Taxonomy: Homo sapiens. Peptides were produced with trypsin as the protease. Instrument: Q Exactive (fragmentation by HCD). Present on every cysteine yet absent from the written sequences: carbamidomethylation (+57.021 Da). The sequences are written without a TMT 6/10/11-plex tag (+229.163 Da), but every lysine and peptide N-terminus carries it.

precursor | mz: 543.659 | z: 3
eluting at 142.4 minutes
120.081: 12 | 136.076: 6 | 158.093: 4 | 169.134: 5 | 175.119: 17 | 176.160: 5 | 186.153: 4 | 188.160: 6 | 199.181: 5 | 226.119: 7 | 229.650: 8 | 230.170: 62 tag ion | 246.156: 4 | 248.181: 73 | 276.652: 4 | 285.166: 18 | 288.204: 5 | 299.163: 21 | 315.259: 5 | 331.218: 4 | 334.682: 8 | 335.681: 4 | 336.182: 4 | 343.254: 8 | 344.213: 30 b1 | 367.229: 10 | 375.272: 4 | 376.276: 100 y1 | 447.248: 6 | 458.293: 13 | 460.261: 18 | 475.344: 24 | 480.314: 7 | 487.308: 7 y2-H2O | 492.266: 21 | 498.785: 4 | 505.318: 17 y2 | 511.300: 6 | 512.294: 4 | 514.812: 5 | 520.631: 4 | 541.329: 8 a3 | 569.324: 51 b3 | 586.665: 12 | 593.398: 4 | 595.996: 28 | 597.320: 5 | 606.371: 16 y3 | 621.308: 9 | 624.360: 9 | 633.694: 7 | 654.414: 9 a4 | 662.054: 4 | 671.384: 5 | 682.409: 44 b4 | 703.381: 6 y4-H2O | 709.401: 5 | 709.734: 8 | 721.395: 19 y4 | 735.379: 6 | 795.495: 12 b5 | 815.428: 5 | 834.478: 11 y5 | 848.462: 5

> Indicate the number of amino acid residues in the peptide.
The peptide is 10 residues long.

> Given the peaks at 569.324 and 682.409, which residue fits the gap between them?
gap=113.085; residue=leucine or isoleucine (L/I); residue mass=113.084

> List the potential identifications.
{"NPQLIIDTEK": "confident, 99%"}

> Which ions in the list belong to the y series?
y1, y2, y3, y4 and y5.

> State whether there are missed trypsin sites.
Zero.